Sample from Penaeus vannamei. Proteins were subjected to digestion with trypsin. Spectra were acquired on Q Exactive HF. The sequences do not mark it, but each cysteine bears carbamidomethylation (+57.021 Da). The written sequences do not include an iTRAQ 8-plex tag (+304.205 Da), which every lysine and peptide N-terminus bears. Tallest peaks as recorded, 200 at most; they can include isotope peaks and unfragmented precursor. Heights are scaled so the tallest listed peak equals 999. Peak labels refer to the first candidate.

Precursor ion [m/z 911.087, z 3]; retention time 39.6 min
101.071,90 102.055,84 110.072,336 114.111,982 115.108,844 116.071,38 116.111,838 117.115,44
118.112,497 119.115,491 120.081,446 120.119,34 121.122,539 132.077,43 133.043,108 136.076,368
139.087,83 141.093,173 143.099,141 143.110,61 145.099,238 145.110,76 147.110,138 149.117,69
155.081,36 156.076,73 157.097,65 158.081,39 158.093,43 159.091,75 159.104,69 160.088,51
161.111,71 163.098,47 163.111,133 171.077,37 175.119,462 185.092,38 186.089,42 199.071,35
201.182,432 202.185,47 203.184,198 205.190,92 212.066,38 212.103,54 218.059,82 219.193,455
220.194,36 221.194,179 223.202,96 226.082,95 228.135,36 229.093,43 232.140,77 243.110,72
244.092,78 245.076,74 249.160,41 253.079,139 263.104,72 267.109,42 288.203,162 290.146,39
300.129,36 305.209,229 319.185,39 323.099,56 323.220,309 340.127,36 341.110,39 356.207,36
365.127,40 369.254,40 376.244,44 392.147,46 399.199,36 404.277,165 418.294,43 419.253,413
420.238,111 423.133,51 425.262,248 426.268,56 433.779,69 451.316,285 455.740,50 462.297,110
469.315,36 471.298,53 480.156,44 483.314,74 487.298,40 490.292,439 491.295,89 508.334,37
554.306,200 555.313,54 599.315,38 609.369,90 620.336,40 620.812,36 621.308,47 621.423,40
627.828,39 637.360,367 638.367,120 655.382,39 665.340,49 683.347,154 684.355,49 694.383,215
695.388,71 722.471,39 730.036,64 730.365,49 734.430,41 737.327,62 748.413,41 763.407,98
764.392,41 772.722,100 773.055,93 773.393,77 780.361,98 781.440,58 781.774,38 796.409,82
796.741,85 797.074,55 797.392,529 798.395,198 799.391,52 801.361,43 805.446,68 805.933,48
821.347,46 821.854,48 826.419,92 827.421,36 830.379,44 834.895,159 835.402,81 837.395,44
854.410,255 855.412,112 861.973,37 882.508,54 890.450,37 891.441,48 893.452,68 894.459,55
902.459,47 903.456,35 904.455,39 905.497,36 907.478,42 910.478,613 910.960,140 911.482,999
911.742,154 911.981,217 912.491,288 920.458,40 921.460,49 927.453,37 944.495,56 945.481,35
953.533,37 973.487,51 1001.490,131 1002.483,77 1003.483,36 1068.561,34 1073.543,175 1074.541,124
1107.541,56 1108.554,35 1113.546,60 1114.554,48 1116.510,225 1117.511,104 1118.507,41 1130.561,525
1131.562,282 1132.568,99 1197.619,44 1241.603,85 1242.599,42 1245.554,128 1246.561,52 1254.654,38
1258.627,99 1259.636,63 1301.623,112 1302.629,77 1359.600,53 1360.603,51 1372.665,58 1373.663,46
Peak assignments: 175.119 y1, 288.203 y2, 425.262 y3, 554.306 y4, 683.347 y5, 797.392 y6, 399.199 y6++, 455.740 y7++, 1073.543 y8, 1130.561 y9, 1258.627 y10, 1372.665 y11, 419.253 b1, 490.292 b2, 637.360 b3, 694.383 b4, 854.410 b5, 1001.490 b6, 1116.510 b7, 1245.554 b8, 1359.600 b9, 158.093 y1-NH3, 665.340 y5-H2O, 780.361 y6-NH3, 893.452 y7-NH3, 1113.546 y9-NH3, 1241.603 y10-NH3, 620.812 y10-H2O++, 621.308 y10-NH3++, 620.336 b3-NH3, 837.395 b5-NH3, 462.297 a2, 609.369 a3, 826.419 a5, 973.487 a6, 186.089 int(QG), 218.059 int(GC), 226.082 int(EN-H2O), 228.135 int(IN), 229.093 int(NN), 243.110 int(NQ), 244.092 int(EN), 245.076 int(DE), 263.104 int(FD), 267.109 int(EH), 300.129 int(NQG), 365.127 int(FGC), 392.147 int(FDE), 423.133 int(CFD), 480.156 int(GCFD), 101.071 Q immonium, 102.055 E immonium, 110.072 H immonium, 133.043 C(cam) immonium, 136.076 Y immonium, 114.111 reporter ion, 115.108 reporter ion, 116.111 reporter ion, 117.115 reporter ion, 118.112 reporter ion, 119.115 reporter ion, 120.119 reporter ion, 121.122 reporter ion, 426.268 y3 M+1, 491.295 b2 M+1, 555.313 y4 M+1, 638.367 b3 M+1, 684.355 y5 M+1, 695.388 b4 M+1, 798.395 y6 M+1, 827.421 a5 M+1, 855.412 b5 M+1, 894.459 y7-NH3 M+1, 1074.541 y8 M+1, 1114.554 y9-NH3 M+1, 1117.511 b7 M+1, 1118.507 b7 M+2, 1131.562 y9 M+1, 1132.568 y9 M+2, 1242.599 y10-NH3 M+1, 1246.561 b8 M+1, 1259.636 y10 M+1, 1360.603 b9 M+1, 1373.663 y11 M+1
Peptide call: NAFGCFDENNQGYINEEHLR
Estimated confidence: firm
Chemical formula: C110[13C]7H171N34[15N]O39S
Theoretical neutral mass: 2730.2399 Da
Matched intensity: 55%
Bonds covered: 19 of 19
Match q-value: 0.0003
Protein's organism: Penaeus vannamei
Observed mass: 2730.239 Da
Residues whose order the peaks leave open: none